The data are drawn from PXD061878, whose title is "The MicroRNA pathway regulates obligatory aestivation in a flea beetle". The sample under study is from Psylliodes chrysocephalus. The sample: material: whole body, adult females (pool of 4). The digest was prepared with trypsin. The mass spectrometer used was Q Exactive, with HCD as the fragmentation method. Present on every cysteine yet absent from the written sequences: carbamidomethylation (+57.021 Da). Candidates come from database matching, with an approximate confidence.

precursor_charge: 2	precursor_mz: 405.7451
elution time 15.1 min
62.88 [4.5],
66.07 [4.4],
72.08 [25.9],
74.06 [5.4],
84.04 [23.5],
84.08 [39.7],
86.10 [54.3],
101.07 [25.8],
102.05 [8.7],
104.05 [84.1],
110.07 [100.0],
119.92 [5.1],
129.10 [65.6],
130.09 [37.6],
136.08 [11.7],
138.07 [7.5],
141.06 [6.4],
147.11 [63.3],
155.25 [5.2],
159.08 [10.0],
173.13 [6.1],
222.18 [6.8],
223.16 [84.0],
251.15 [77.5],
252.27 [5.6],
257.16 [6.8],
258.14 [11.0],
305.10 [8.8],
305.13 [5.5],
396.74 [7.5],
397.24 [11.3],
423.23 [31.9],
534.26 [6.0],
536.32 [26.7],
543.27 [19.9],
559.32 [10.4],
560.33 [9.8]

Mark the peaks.
147.11 y1 +K
560.33 y5
251.15 b2 +HL
423.23 b4 +TA
536.32 b5 +L
129.10 y1-H2O
130.09 y1-NH3
257.16 y2-H2O
258.14 y2-NH3
223.16 a2
396.74 parent-H2O++
397.24 parent-NH3++
74.06 T immonium
84.04 Q-NH3 immonium
84.08 K-NH3 immonium
86.10 L/I immonium
101.07 Q immonium
110.07 H immonium

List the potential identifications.
HLTALQK
ID confidence: 90%
Other contenders: -

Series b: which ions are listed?
b2, b4 and b5.

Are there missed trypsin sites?
Missed sites: 0.